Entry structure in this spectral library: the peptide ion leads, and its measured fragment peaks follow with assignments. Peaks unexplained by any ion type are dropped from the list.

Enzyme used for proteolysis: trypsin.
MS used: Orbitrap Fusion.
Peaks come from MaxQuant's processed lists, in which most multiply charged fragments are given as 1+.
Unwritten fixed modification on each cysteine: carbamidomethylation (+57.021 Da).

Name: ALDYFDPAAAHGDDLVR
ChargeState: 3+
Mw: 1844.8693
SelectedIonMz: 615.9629
mz_values: [110.071,120.081,136.076,141.101,157.134,169.097,175.119,185.129,185.165,201.124,213.160,229.119,240.133,251.101,274.188,279.097,300.155,387.268,477.245,674.344,811.404,882.440,953.464,1121.572]
intensity_values: [256,433,508,67,999,99,224,338,135,197,74,90,118,407,51,109,213,75,70,177,145,132,80,549]
assignment: ["H immonium","F immonium","Y immonium","int PA-CO","a(2)","int PA","y(1)","b(2)","int LV-CO","int LD-CO","int LV","int LD","int PAA","int DY-CO","y(2)","int DY","b(3)","y(3)","y(9)(2+)","y(6)","y(7)","y(8)","y(9)","y(11)"]
Posterior probability: 0.99

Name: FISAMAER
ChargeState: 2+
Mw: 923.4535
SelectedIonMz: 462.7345
mz_values: [120.081,175.119,233.165,261.159,287.136,358.171,506.240,577.277,664.308,777.393]
intensity_values: [999,194,600,75,29,47,59,83,997,60]
assignment: ["F immonium","y(1)","a(2)","b(2)","y(2)-NH3","y(3)-NH3","y(4)","y(5)","y(6)","y(7)"]
Posterior probability: 0.99

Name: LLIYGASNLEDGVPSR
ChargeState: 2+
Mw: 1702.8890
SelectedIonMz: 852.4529
mz_values: [136.076,175.119,199.180,227.176,249.159,277.154,334.176,340.259,359.204,405.214,515.296,630.315,759.359,872.449,986.478,987.480,1073.510,1144.550,1201.579,1364.636,1477.705]
intensity_values: [173,127,648,999,133,53,139,224,756,47,507,146,198,126,48,53,236,100,652,459,113]
assignment: ["Y immonium","y(1)","a(2)","b(2)","int IY-CO","int IY","int IYG","b(3)","y(3)","int IYGA","y(5)","y(6)","y(7)","y(8)","y(9)","y(9) 13C","y(10)","y(11)","y(12)","y(13)","y(14)"]
Posterior probability: 0.99

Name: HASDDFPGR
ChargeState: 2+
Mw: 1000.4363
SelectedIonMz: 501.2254
mz_values: [110.072,157.108,175.119,181.108,209.104,312.167,476.261,526.180,591.282,793.338,864.381]
intensity_values: [999,36,182,184,288,86,225,51,97,173,110]
assignment: ["H immonium","y(1)-H2O","y(1)","a(2)","b(2)","y(3)-NH3","y(4)","b(5)","y(5)","y(7)","y(8)"]
Posterior probability: 0.99

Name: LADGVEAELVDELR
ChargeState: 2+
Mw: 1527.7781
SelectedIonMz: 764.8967
mz_values: [157.133,175.118,185.128,272.123,288.204,300.154,343.157,417.242,532.274,631.342,744.423,873.460,944.496,1073.548]
intensity_values: [393,524,347,209,227,177,233,194,144,134,365,258,628,999]
assignment: ["a(2)","y(1)","b(2)","int DGV","y(2)","b(3)","int ADGV","y(3)","y(4)","y(5)","y(6)","y(7)","y(8)","y(9)"]
Posterior probability: 0.99